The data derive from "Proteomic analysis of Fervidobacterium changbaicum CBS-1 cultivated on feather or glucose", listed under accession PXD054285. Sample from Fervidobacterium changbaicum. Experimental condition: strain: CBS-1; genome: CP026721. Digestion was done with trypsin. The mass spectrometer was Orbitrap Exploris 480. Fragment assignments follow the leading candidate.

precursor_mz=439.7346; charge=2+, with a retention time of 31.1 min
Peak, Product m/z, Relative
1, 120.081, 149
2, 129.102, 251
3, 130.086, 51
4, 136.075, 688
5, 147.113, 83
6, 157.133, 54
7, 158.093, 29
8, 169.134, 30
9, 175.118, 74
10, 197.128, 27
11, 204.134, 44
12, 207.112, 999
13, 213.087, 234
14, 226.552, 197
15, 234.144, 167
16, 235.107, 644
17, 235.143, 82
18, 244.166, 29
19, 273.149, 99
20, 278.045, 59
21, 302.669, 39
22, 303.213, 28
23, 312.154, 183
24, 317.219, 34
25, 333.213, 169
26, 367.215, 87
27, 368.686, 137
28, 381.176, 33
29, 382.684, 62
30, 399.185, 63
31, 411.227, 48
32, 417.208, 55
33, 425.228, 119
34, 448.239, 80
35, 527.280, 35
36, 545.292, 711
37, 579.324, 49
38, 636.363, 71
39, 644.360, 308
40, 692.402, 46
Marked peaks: 147.113 -> y_1 | 234.144 -> y_2 | 333.213 -> y_3 | 448.239 -> y_4 | 545.292 -> y_5 | 273.149 -> y_5²⁺ | 644.360 -> y_6 | 235.107 -> b_2 | 129.102 -> y_1-H2O | 130.086 -> y_1-NH3 | 527.280 -> y_5-H2O | 207.112 -> a_2 | 169.134 -> int. VP-CO | 197.128 -> int. VP | 213.087 -> int. PD | 312.154 -> int. VPD | 399.185 -> int. PDVS | 136.075 -> immonium Y
Hits:
  AYVPDVSK: almost certain, 99%
Elemental formula: C40H63N9O13 | Theoretical neutral mass: 877.4545 Da | Protein match: NADH:ubiquinone reductase (Na(+)-transporting) subunit D (CBS1_01470, A0ABX5QQ88) | Position in protein: 89-96 | Organism: Fervidobacterium changbaicum | Measured neutral mass: 877.455 Da